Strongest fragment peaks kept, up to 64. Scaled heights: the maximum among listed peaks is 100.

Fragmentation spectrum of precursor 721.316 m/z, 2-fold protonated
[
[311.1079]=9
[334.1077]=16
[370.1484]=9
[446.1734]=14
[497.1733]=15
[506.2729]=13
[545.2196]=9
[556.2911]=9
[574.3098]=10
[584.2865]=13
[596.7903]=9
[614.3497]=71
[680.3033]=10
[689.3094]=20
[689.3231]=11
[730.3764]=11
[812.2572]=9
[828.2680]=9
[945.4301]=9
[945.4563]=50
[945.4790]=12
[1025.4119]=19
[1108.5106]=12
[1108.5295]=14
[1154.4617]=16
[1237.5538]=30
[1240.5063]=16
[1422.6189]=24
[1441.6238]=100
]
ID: GM(+15.99)EYSEDPEQIK, 0.90
Calculated mass: 1440.6079 Da
Neutral mass: 1440.617 Da
Order taken from the database: G1-M2, S5-D7, P8-K12
Ions assigned: 614.3497 is y5, 945.4563 is y8, 1108.5106 is y9, 1237.5538 is y10, 334.1077 is b3, 497.1733 is b4, 828.2680 is b7, 689.3094 is precursor-CH4SO²⁺

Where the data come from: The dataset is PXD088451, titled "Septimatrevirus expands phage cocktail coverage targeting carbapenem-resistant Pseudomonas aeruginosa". Septimatrevirus and Pbunavirus phages were isolated and characterized for host range against carbapenem-resistant Pseudomonas aeruginosa, cytotoxicity and cocktail stability. Proteomics was used to characterize a purified phage preparation (virion proteins); a single run is deposited. The proteins were cleaved with trypsin. These spectra were measured on timsTOF HT.